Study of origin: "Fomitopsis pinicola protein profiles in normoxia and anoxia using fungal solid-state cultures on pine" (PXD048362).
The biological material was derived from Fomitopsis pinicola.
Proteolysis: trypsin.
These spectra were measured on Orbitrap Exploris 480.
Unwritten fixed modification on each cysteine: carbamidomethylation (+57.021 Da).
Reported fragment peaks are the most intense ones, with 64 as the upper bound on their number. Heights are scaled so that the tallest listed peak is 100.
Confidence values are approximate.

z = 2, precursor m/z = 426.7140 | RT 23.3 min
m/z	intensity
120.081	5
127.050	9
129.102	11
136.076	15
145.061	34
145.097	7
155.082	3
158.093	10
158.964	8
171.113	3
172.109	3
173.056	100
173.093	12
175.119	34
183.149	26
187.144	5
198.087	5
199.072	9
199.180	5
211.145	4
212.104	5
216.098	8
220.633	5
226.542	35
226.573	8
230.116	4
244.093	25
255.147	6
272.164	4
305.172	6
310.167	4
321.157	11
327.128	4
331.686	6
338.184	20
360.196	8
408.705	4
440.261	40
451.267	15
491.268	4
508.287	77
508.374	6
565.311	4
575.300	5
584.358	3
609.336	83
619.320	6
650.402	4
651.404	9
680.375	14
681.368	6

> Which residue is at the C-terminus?
R = arginine.

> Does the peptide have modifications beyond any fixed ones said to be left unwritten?
The answer is no.

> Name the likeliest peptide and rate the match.
DGATGLYR
Confidence: 99%

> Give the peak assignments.
175.119  y1 +R
338.184  y2 +Y
451.267  y3 +L
508.287  y4 +G
609.336  y5 +T
305.172  y5^2
680.375  y6 +A
173.056  b2 +DG
244.093  b3 +A
158.093  y1-NH3
321.157  y2-NH3
331.686  y6-H2O^2
360.196  y7-H2O^2
327.128  b4-H2O
145.061  a2
216.098  a3
145.097  internal-AT-CO
155.082  internal-AT-H2O
171.113  internal-GL
173.093  internal-AT
212.104  internal-GAT-H2O
230.116  internal-GAT
136.076  immonium Y

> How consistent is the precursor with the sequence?
The theoretical value, m/z 426.7141, yields a relative error of -0.3 ppm.

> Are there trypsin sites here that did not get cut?
No missed sites.

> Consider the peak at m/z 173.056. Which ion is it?
The ion observed at m/z 173.056 is b2. It represents the first 2 residues (DG), charge 1+.